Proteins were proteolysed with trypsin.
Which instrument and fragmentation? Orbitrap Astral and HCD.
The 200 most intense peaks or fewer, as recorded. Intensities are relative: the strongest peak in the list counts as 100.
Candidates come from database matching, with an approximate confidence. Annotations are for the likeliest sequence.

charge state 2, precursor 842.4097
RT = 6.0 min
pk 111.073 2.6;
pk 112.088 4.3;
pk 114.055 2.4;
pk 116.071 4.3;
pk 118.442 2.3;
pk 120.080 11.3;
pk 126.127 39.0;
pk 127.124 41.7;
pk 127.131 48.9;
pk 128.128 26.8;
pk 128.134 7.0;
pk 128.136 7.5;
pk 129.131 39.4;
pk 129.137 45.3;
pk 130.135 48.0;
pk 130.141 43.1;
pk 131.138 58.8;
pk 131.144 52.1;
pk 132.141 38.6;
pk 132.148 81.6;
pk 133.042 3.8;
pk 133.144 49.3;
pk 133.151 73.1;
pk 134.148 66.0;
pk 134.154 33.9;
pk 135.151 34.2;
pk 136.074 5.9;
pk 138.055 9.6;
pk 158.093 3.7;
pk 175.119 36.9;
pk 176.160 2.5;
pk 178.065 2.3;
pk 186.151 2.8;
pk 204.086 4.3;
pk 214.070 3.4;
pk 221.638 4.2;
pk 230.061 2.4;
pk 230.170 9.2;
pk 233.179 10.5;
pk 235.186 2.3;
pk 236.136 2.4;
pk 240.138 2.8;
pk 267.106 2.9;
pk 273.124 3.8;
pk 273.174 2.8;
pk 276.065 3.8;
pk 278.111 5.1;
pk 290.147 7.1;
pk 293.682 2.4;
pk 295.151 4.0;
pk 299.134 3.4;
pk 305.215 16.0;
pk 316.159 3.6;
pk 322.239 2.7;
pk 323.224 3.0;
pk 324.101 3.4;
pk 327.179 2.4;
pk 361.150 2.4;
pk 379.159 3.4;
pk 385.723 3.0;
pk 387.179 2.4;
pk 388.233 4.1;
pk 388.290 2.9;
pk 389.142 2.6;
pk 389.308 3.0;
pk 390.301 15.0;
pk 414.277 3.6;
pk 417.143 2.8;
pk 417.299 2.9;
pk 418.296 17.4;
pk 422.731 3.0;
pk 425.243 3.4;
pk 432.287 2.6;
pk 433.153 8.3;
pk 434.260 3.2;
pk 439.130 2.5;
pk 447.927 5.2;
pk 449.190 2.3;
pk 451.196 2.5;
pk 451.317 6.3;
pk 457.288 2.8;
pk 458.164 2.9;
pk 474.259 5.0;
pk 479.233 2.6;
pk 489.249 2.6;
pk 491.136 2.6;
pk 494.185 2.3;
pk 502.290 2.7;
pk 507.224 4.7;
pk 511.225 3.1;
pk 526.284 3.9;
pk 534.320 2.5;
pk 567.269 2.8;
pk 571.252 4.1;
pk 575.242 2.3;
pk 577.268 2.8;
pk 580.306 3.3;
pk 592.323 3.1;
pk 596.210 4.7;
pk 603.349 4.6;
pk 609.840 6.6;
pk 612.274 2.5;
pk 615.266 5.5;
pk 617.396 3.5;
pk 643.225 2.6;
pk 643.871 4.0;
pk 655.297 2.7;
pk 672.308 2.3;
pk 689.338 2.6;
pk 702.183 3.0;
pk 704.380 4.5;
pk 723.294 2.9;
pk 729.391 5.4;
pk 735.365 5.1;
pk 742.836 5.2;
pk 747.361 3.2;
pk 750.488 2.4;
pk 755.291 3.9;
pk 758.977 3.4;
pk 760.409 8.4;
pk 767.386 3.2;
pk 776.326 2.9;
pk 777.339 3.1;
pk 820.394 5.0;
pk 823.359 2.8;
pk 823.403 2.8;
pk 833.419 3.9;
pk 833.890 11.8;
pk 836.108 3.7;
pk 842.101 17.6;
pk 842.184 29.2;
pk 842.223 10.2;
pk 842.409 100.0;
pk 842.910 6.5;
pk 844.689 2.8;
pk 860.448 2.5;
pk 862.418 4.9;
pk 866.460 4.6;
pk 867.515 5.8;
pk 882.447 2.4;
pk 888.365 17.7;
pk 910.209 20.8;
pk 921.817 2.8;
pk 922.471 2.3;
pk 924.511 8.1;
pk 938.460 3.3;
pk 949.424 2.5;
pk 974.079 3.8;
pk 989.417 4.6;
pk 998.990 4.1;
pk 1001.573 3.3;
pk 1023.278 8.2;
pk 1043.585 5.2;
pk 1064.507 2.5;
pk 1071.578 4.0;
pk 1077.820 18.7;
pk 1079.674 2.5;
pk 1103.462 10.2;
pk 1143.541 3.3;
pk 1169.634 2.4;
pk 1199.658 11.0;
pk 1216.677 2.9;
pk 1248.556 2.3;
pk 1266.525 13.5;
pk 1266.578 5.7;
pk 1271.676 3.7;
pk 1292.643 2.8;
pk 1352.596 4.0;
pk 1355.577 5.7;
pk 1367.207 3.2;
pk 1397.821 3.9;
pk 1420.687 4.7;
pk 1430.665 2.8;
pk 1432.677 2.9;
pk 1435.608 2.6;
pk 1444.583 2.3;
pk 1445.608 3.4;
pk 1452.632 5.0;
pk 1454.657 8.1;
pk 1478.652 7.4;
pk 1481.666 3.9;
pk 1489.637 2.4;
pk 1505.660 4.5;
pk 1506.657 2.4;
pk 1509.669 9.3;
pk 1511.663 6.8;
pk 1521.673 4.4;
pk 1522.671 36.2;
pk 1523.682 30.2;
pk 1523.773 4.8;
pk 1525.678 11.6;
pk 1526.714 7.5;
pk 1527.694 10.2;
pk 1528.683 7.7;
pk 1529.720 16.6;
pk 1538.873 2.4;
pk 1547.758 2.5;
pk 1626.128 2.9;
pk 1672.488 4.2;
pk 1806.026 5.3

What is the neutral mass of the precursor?
The value is 1682.805 Da, the product of (m/z − 1.00728) and 2.

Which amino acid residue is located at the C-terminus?
Arginine [R].

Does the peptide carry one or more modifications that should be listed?
Yes. Modification list: a TMTpro tag on the N-terminus and carbamidomethylation on C9.

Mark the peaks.
- y1, 175.119
- y2, 290.147
- y7, 888.365
- y8, 989.417
- y9, 1103.462
- y10, 1266.525
- b1, 418.296
- b6, 924.511
- b7, 1071.578
- y1-NH3, 158.093
- y2-NH3, 273.124
- y3-NH3, 433.153
- y4-NH3, 596.210
- a1, 390.301
- a7, 1043.585
- precursor-H2O 2+, 833.419
- precursor-NH3 2+, 833.890
- precursor 2+, 842.409
- internal YNT-H2O, 361.150
- internal YNT, 379.159
- internal YC(cam)D, 439.130
- immonium R-NH3, 112.088
- immonium F, 120.080
- immonium C(cam), 133.042
- immonium Y, 136.074
- whole tag, 305.215
- reporter ion, 126.127
- reporter ion, 127.124
- reporter ion, 127.131
- reporter ion, 128.128
- reporter ion, 128.134
- reporter ion, 128.136
- reporter ion, 129.131
- reporter ion, 129.137
- reporter ion, 130.135
- reporter ion, 130.141
- reporter ion, 131.138
- reporter ion, 131.144
- reporter ion, 132.141
- reporter ion, 132.148
- reporter ion, 133.144
- reporter ion, 133.151
- reporter ion, 134.148
- reporter ion, 134.154
- reporter ion, 135.151
- precursor 2+ 13C, 842.910

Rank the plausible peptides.
(tmtpro)-IYNTAGFYC(cam)DR
Match confidence: 0.99

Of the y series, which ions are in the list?
y1, y2, y7, y8, y9 and y10.

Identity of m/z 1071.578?
The peak at m/z 1071.578 is the ion b7, which here means the first 7 residues (IYNTAGF), charge 1+.